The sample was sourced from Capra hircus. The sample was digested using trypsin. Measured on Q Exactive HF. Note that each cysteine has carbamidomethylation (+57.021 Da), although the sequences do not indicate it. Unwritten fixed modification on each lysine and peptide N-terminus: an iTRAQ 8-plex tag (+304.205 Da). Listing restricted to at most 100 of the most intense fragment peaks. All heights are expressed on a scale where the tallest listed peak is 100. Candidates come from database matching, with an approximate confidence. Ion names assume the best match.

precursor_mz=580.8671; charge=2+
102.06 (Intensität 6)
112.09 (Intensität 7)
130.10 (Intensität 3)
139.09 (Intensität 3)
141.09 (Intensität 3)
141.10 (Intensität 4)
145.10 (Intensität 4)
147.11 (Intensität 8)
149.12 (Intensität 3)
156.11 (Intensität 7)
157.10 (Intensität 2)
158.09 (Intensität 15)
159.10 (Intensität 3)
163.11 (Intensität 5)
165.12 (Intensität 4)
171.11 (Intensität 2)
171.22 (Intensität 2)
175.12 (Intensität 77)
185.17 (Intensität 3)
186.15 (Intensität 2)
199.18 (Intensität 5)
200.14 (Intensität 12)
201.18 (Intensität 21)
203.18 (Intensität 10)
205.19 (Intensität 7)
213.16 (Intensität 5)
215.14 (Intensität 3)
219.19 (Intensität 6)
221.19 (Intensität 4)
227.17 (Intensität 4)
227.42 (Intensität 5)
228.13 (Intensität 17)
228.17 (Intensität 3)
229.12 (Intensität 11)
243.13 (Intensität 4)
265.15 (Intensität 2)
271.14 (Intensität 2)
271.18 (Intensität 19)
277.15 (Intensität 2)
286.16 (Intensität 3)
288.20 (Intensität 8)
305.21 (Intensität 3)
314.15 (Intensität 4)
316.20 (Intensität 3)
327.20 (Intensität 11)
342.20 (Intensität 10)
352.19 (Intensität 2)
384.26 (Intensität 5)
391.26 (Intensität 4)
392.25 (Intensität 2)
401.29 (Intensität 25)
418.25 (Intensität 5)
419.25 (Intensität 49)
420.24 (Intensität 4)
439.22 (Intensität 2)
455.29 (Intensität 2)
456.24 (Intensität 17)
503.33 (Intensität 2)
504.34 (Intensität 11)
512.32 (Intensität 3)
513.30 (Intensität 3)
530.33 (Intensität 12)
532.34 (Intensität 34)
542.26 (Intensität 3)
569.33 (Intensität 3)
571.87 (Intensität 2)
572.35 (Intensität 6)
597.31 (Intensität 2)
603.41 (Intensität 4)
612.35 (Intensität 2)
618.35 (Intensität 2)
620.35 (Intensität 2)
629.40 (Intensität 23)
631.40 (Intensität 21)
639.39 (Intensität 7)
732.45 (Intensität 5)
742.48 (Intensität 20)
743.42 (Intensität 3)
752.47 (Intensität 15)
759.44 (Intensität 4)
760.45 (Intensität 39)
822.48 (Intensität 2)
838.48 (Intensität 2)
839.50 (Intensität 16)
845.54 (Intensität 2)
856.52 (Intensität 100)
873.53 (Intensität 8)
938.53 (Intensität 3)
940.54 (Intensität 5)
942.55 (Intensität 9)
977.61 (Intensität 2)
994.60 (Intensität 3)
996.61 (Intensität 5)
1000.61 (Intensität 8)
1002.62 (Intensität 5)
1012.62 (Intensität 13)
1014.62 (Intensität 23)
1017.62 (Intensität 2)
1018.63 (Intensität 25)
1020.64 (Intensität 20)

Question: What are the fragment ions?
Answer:
b5-NH3	856.52
y1	175.12
b1	419.25
b4	760.45
b2	532.34
y3	401.29
y5	629.40
b3	631.40
y6	742.48
y2-NH3	271.18
y1-NH3	158.09
y4	530.33
a2	504.34
int(VE)	229.12
int(IVE)	342.20
y2	288.20
b5	873.53
imm R-NH3	112.09
parent-NH3++	572.35
imm E	102.06
y3-NH3	384.26
int(IL-CO)	199.18
a4	732.45
int(IV)	213.16
int(EI)	243.13
a1	391.26
int(IL)	227.17
a3	603.41
int(EI-CO)	215.14
y4-H2O	512.32
b4-NH3	743.42
int(IV-CO)	185.17
y4-NH3	513.30
a5	845.54
int(IVEI)	455.29
parent-H2O++	571.87

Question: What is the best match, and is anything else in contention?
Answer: NIVEILR (0.99)

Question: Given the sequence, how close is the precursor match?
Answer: With a calculated m/z of 580.8689, the error comes to -3.0 ppm.

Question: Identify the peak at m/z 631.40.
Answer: m/z 631.40, ion b3, the first 3 residues (NIV), charge 1+.